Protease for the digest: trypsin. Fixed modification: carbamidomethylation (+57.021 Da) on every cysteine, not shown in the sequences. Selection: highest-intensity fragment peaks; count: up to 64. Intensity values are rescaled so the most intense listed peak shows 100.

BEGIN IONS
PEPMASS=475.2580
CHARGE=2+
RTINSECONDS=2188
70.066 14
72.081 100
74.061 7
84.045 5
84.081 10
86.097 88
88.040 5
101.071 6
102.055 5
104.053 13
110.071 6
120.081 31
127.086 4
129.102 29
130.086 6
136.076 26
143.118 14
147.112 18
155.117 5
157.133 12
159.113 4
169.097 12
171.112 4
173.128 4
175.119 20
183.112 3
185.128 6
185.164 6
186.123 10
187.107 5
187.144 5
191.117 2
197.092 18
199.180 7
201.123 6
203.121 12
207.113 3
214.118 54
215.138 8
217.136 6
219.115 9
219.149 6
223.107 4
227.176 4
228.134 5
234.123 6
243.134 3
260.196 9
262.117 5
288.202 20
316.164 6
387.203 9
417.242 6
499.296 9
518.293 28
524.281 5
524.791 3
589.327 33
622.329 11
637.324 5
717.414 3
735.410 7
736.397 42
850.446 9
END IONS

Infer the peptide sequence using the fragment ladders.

Neutral precursor mass: 948.501 Da, from m/z 475.2580 at charge 2+.

y ions, from the C-terminus, starting at water plus a proton (19.018):
y1 175.119: +156.101 = R
y2 288.202: +113.083 = L/I
y3 417.242: +129.040 = E
y4 518.293: +101.051 = T
y5 589.327: +71.034 = A
y6 736.397: +147.070 = F
y7 850.446: +114.049 = N
MH+ minus the last y ion: 99.06 = V

Assigned peptide VNFATELR, theoretical mass 948.503 Da. The steps do not tell L from I, so the letters chosen there are not shown by the ladders.

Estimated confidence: 99%
Identified fragments: imm. V at 72.081, imm. T at 74.061, imm. E-18 at 84.045, imm. L/I at 86.097, imm. E at 102.055, imm. F at 120.081, y(1) at 175.119, a(2) at 186.123, b(2)-17 at 197.092, b(2) at 214.118, internal EL-28 at 215.138, internal NF-28 at 234.123, internal EL at 243.134, internal NF at 262.117, y(2) at 288.202, y(3) at 417.242, y(4) at 518.293, y(5) at 589.327, y(6) at 736.397, y(7) at 850.446